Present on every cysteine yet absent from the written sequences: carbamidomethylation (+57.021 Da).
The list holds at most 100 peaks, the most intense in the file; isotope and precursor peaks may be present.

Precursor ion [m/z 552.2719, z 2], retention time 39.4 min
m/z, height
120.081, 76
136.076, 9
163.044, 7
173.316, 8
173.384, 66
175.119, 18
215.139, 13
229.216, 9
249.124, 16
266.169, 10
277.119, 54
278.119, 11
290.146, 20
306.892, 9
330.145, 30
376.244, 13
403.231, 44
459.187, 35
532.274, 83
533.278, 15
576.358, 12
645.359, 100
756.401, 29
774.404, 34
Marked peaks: 175.119 (y1 +R), 290.146 (y2 +D), 403.231 (y3 +I), 532.274 (y4 +E), 645.359 (y5 +L), 774.404 (y6 +E), 330.145 (b3 +[-17.0265]-QAF), 459.187 (b4 +E), 249.124 (internal FE-CO), 277.119 (internal FE), 120.081 (F immonium), 278.119 (internal FE iso1), 533.278 (y4 iso1)
Sequence: [-17.0265]-QAFELEIDR
Posterior probability: 99%
Formula: C49H74N12O17; Mass error: -0.2 ppm; Matched intensity: 74%; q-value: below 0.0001; Order taken from the database: Q1-F3

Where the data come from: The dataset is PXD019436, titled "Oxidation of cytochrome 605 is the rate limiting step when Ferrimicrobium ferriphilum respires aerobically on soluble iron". This one is from Ferrimicrobium acidiphilum DSM 19497. The digesting enzyme was trypsin. MS instrument: Orbitrap Fusion | fragmentation: HCD.